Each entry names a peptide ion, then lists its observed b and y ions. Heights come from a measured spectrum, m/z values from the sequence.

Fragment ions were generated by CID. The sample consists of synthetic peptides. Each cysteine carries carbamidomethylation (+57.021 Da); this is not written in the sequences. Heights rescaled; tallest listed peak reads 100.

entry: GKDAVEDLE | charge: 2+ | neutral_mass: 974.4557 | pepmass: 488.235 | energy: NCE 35
moz:148.060 | I:23 | ann:y1
moz:186.124 | I:7 | ann:b2
moz:236.132 | I:1 | ann:b5^2
moz:261.145 | I:20 | ann:y2
moz:300.653 | I:1 | ann:b6^2
moz:301.151 | I:4 | ann:b3
moz:358.167 | I:13 | ann:b7^2
moz:372.188 | I:15 | ann:b4
moz:376.171 | I:27 | ann:y3
moz:414.709 | I:17 | ann:b8^2
moz:471.256 | I:100 | ann:b5
moz:505.214 | I:74 | ann:y4
moz:600.299 | I:57 | ann:b6
moz:604.282 | I:17 | ann:y5
moz:675.320 | I:2 | ann:y6
moz:715.326 | I:21 | ann:b7
moz:790.346 | I:8 | ann:y7
moz:828.410 | I:88 | ann:b8
moz:918.441 | I:1 | ann:y8
$$$$

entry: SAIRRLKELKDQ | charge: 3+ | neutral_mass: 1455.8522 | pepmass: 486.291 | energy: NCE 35
moz:147.076 | I:6 | ann:y1
moz:159.076 | I:1 | ann:b2
moz:214.634 | I:1 | ann:b4^2
moz:252.145 | I:1 | ann:y4^2
moz:262.103 | I:5 | ann:y2
moz:272.160 | I:1 | ann:b3
moz:292.685 | I:3 | ann:b5^2
moz:316.666 | I:1 | ann:y5^2
moz:349.227 | I:1 | ann:b6^2
moz:380.714 | I:1 | ann:y6^2
moz:390.198 | I:2 | ann:y3
moz:413.275 | I:6 | ann:b7^2
moz:428.262 | I:3 | ann:b4
moz:437.256 | I:2 | ann:y7^2
moz:477.796 | I:14 | ann:b8^2
moz:503.282 | I:3 | ann:y4
moz:515.306 | I:1 | ann:y8^2
moz:534.338 | I:6 | ann:b9^2
moz:584.363 | I:2 | ann:b5
moz:593.357 | I:1 | ann:y9^2
moz:598.385 | I:29 | ann:b10^2
moz:632.325 | I:2 | ann:y5
moz:649.899 | I:1 | ann:y10^2
moz:655.899 | I:100 | ann:b11^2
moz:697.447 | I:2 | ann:b6
moz:760.420 | I:1 | ann:y6
moz:825.542 | I:4 | ann:b7
moz:873.504 | I:1 | ann:y7
moz:1185.706 | I:1 | ann:y9
$$$$

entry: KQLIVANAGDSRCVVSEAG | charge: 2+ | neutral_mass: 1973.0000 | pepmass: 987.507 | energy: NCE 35
moz:363.151 | I:1 | ann:y4
moz:370.245 | I:3 | ann:b3
moz:448.272 | I:2 | ann:b9^2
moz:462.219 | I:1 | ann:y5
moz:483.329 | I:8 | ann:b4
moz:540.243 | I:3 | ann:y10^2
moz:549.301 | I:1 | ann:b11^2
moz:561.288 | I:1 | ann:y6
moz:582.397 | I:14 | ann:b5
moz:604.272 | I:1 | ann:y12^2
moz:627.352 | I:2 | ann:b12^2
moz:653.434 | I:16 | ann:b6
moz:661.294 | I:1 | ann:y13^2
moz:696.812 | I:2 | ann:y14^2
moz:707.367 | I:3 | ann:b13^2
moz:721.319 | I:3 | ann:y7
moz:746.346 | I:2 | ann:y15^2
moz:756.901 | I:17 | ann:b14^2
moz:767.477 | I:6 | ann:b7
moz:802.888 | I:2 | ann:y16^2
moz:806.435 | I:67 | ann:b15^2
moz:838.515 | I:15 | ann:b8
moz:849.951 | I:23 | ann:b16^2
moz:859.431 | I:2 | ann:y17^2
moz:877.420 | I:8 | ann:y8
moz:895.536 | I:7 | ann:b9
moz:914.473 | I:66 | ann:b17^2
moz:923.460 | I:18 | ann:y18^2
moz:949.991 | I:100 | ann:b18^2
moz:964.452 | I:81 | ann:y9
moz:1010.563 | I:40 | ann:b10
moz:1079.479 | I:5 | ann:y10
moz:1097.595 | I:2 | ann:b11
moz:1136.500 | I:29 | ann:y11
moz:1207.537 | I:22 | ann:y12
moz:1253.696 | I:6 | ann:b12
moz:1321.580 | I:31 | ann:y13
moz:1392.617 | I:51 | ann:y14
moz:1413.727 | I:2 | ann:b13
moz:1491.686 | I:34 | ann:y15
moz:1512.795 | I:8 | ann:b14
moz:1604.770 | I:10 | ann:y16
moz:1611.864 | I:4 | ann:b15
moz:1698.896 | I:1 | ann:b16
moz:1717.854 | I:13 | ann:y17
moz:1827.938 | I:1 | ann:b17
moz:1845.912 | I:1 | ann:y18
$$$$

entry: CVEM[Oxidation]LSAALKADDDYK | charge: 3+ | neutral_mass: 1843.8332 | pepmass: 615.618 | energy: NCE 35
moz:213.105 | I:1 | ann:y3^2
moz:260.106 | I:9 | ann:b2
moz:310.176 | I:26 | ann:y2
moz:328.132 | I:4 | ann:y5^2
moz:389.149 | I:4 | ann:b3
moz:425.203 | I:5 | ann:y3
moz:427.698 | I:3 | ann:y7^2
moz:484.240 | I:3 | ann:y8^2
moz:536.184 | I:3 | ann:b4
moz:540.230 | I:5 | ann:y4
moz:555.277 | I:5 | ann:y10^2
moz:560.280 | I:2 | ann:b10^2
moz:595.799 | I:7 | ann:b11^2
moz:598.793 | I:28 | ann:y11^2
moz:649.268 | I:3 | ann:b5
moz:653.312 | I:2 | ann:b12^2
moz:655.257 | I:6 | ann:y5
moz:655.335 | I:6 | ann:y12^2
moz:710.826 | I:7 | ann:b13^2
moz:726.294 | I:7 | ann:y6
moz:728.853 | I:20 | ann:y13^2
moz:736.300 | I:2 | ann:b6
moz:768.339 | I:27 | ann:b14^2
moz:793.374 | I:100 | ann:y14^2
moz:807.338 | I:3 | ann:b7
moz:842.909 | I:5 | ann:y15^2
moz:849.871 | I:2 | ann:b15^2
moz:854.389 | I:4 | ann:y7
moz:878.375 | I:3 | ann:b8
moz:991.459 | I:5 | ann:b9
moz:1038.510 | I:1 | ann:y9
moz:1109.547 | I:1 | ann:y10
moz:1119.554 | I:1 | ann:b10
moz:1190.591 | I:1 | ann:b11
moz:1196.579 | I:1 | ann:y11
$$$$

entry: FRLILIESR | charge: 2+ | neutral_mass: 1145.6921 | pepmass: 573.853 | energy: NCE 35
moz:175.119 | I:19 | ann:y1
moz:262.151 | I:70 | ann:y2
moz:304.177 | I:11 | ann:b2
moz:309.184 | I:1 | ann:y5^2
moz:322.218 | I:2 | ann:b5^2
moz:391.194 | I:6 | ann:y3
moz:417.261 | I:11 | ann:b3
moz:422.269 | I:3 | ann:y7^2
moz:443.281 | I:5 | ann:b7^2
moz:486.797 | I:8 | ann:b8^2
moz:500.319 | I:10 | ann:y8^2
moz:504.278 | I:13 | ann:y4
moz:530.345 | I:31 | ann:b4
moz:617.362 | I:18 | ann:y5
moz:643.429 | I:12 | ann:b5
moz:730.446 | I:15 | ann:y6
moz:756.513 | I:22 | ann:b6
moz:843.530 | I:32 | ann:y7
moz:885.556 | I:100 | ann:b7
moz:972.588 | I:13 | ann:b8
moz:999.631 | I:1 | ann:y8
$$$$

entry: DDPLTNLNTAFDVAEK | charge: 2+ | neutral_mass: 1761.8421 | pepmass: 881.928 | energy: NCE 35
moz:276.155 | I:1 | ann:y2
moz:328.114 | I:3 | ann:b3
moz:347.193 | I:9 | ann:y3
moz:440.724 | I:1 | ann:y8^2
moz:441.198 | I:4 | ann:b4
moz:446.261 | I:5 | ann:y4
moz:542.246 | I:11 | ann:b5
moz:554.288 | I:1 | ann:y10^2
moz:561.288 | I:13 | ann:y5
moz:611.309 | I:1 | ann:y11^2
moz:656.289 | I:5 | ann:b6
moz:661.833 | I:2 | ann:y12^2
moz:708.356 | I:17 | ann:y6
moz:718.375 | I:1 | ann:y13^2
moz:766.901 | I:100 | ann:y14^2
moz:769.373 | I:25 | ann:b7
moz:779.393 | I:14 | ann:y7
moz:824.415 | I:3 | ann:y15^2
moz:880.441 | I:1 | ann:y8
moz:984.463 | I:6 | ann:b9
moz:994.484 | I:37 | ann:y9
moz:1055.500 | I:8 | ann:b10
moz:1107.568 | I:18 | ann:y10
moz:1202.569 | I:6 | ann:b11
moz:1221.611 | I:30 | ann:y11
moz:1317.596 | I:2 | ann:b12
moz:1322.659 | I:23 | ann:y12
moz:1416.664 | I:10 | ann:b13
moz:1435.743 | I:2 | ann:y13
moz:1487.701 | I:4 | ann:b14
moz:1532.796 | I:1 | ann:y14
moz:1616.744 | I:4 | ann:b15
$$$$

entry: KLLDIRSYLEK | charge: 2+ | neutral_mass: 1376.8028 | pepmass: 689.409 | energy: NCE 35
moz:242.186 | I:5 | ann:b2
moz:276.155 | I:5 | ann:y2
moz:292.194 | I:1 | ann:b5^2
moz:320.171 | I:3 | ann:y5^2
moz:355.270 | I:8 | ann:b3
moz:370.245 | I:18 | ann:b6^2
moz:389.239 | I:8 | ann:y3
moz:398.222 | I:2 | ann:y6^2
moz:454.764 | I:30 | ann:y7^2
moz:470.297 | I:27 | ann:b4
moz:495.293 | I:5 | ann:b8^2
moz:512.277 | I:6 | ann:y8^2
moz:552.303 | I:6 | ann:y4
moz:568.819 | I:21 | ann:y9^2
moz:583.381 | I:13 | ann:b5
moz:616.356 | I:49 | ann:b10^2
moz:625.361 | I:100 | ann:y10^2
moz:639.335 | I:30 | ann:y5
moz:739.482 | I:9 | ann:b6
moz:795.436 | I:4 | ann:y6
moz:826.515 | I:6 | ann:b7
moz:908.520 | I:49 | ann:y7
moz:989.578 | I:10 | ann:b8
moz:1023.547 | I:21 | ann:y8
moz:1102.662 | I:25 | ann:b9
moz:1136.631 | I:26 | ann:y9
moz:1231.704 | I:32 | ann:b10
moz:1249.715 | I:20 | ann:y10
$$$$

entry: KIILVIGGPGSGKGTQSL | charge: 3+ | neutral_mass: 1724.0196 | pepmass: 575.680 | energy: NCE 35
moz:219.134 | I:14 | ann:y2
moz:242.186 | I:3 | ann:b2
moz:284.215 | I:1 | ann:b5^2
moz:317.182 | I:1 | ann:y6^2
moz:340.757 | I:5 | ann:b6^2
moz:347.193 | I:5 | ann:y3
moz:355.270 | I:3 | ann:b3
moz:369.268 | I:5 | ann:b7^2
moz:389.209 | I:2 | ann:y8^2
moz:397.779 | I:6 | ann:b8^2
moz:417.719 | I:2 | ann:y9^2
moz:446.305 | I:3 | ann:b9^2
moz:448.240 | I:9 | ann:y4
moz:466.246 | I:74 | ann:y10^2
moz:468.354 | I:13 | ann:b4
moz:474.816 | I:8 | ann:b10^2
moz:494.757 | I:18 | ann:y11^2
moz:505.262 | I:9 | ann:y5
moz:518.332 | I:29 | ann:b11^2
moz:523.267 | I:37 | ann:y12^2
moz:567.423 | I:84 | ann:b5
moz:610.890 | I:7 | ann:b13^2
moz:629.344 | I:15 | ann:y14^2
moz:633.357 | I:7 | ann:y6
moz:639.401 | I:7 | ann:b14^2
moz:680.507 | I:32 | ann:b6
moz:689.924 | I:11 | ann:b15^2
moz:690.378 | I:35 | ann:y7
moz:737.528 | I:7 | ann:b7
moz:742.428 | I:7 | ann:y16^2
moz:753.954 | I:100 | ann:b16^2
moz:777.410 | I:10 | ann:y8
moz:794.550 | I:40 | ann:b8
moz:797.470 | I:98 | ann:b17^2
moz:834.432 | I:5 | ann:y9
moz:891.603 | I:1 | ann:b9
moz:931.484 | I:5 | ann:y10
moz:948.624 | I:3 | ann:b10
moz:988.506 | I:1 | ann:y11
moz:1035.656 | I:1 | ann:b11
moz:1045.527 | I:1 | ann:y12
moz:1158.611 | I:1 | ann:y13
$$$$

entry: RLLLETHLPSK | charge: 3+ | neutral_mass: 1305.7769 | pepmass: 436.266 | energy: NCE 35
moz:147.113 | I:12 | ann:y1
moz:166.102 | I:1 | ann:y3^2
moz:192.142 | I:1 | ann:b3^2
moz:234.145 | I:7 | ann:y2
moz:270.192 | I:3 | ann:b2
moz:291.174 | I:31 | ann:y5^2
moz:313.205 | I:8 | ann:b5^2
moz:331.198 | I:47 | ann:y3
moz:341.698 | I:100 | ann:y6^2
moz:383.277 | I:17 | ann:b3
moz:406.219 | I:6 | ann:y7^2
moz:432.259 | I:1 | ann:b7^2
moz:444.282 | I:34 | ann:y4
moz:462.761 | I:1 | ann:y8^2
moz:488.801 | I:51 | ann:b8^2
moz:496.361 | I:25 | ann:b4
moz:519.303 | I:3 | ann:y9^2
moz:537.327 | I:7 | ann:b9^2
moz:575.845 | I:4 | ann:y10^2
moz:580.843 | I:34 | ann:b10^2
moz:581.341 | I:41 | ann:y5
moz:625.403 | I:95 | ann:b5
moz:682.388 | I:15 | ann:y6
moz:726.451 | I:28 | ann:b6
moz:811.431 | I:3 | ann:y7
moz:863.510 | I:9 | ann:b7
moz:924.515 | I:1 | ann:y8
moz:976.594 | I:8 | ann:b8
moz:1037.599 | I:1 | ann:y9
$$$$

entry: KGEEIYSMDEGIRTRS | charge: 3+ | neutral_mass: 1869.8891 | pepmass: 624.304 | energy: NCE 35
moz:186.124 | I:1 | ann:b2
moz:260.154 | I:1 | ann:y4^2
moz:262.151 | I:1 | ann:y2
moz:279.150 | I:1 | ann:b5^2
moz:315.166 | I:1 | ann:b3
moz:345.206 | I:10 | ann:y6^2
moz:360.682 | I:1 | ann:b6^2
moz:363.199 | I:1 | ann:y3
moz:404.198 | I:1 | ann:b7^2
moz:409.728 | I:50 | ann:y7^2
moz:444.209 | I:1 | ann:b4
moz:467.241 | I:1 | ann:y8^2
moz:469.718 | I:1 | ann:b8^2
moz:519.300 | I:1 | ann:y4
moz:527.232 | I:1 | ann:b9^2
moz:532.761 | I:3 | ann:y9^2
moz:557.293 | I:4 | ann:b5
moz:576.277 | I:10 | ann:y10^2
moz:591.753 | I:1 | ann:b10^2
moz:632.384 | I:1 | ann:y5
moz:657.809 | I:30 | ann:y11^2
moz:689.405 | I:1 | ann:y6
moz:714.351 | I:21 | ann:y12^2
moz:720.356 | I:2 | ann:b6
moz:778.872 | I:19 | ann:y13^2
moz:805.380 | I:1 | ann:b14^2
moz:807.388 | I:1 | ann:b7
moz:818.448 | I:5 | ann:y7
moz:843.394 | I:15 | ann:y14^2
moz:871.904 | I:100 | ann:y15^2
moz:883.431 | I:1 | ann:b15^2
moz:933.475 | I:1 | ann:y8
moz:938.429 | I:1 | ann:b8
moz:1053.456 | I:12 | ann:b9
moz:1064.515 | I:1 | ann:y9
moz:1151.547 | I:1 | ann:y10
moz:1182.498 | I:1 | ann:b10
moz:1239.520 | I:1 | ann:b11
moz:1352.604 | I:1 | ann:b12
$$$$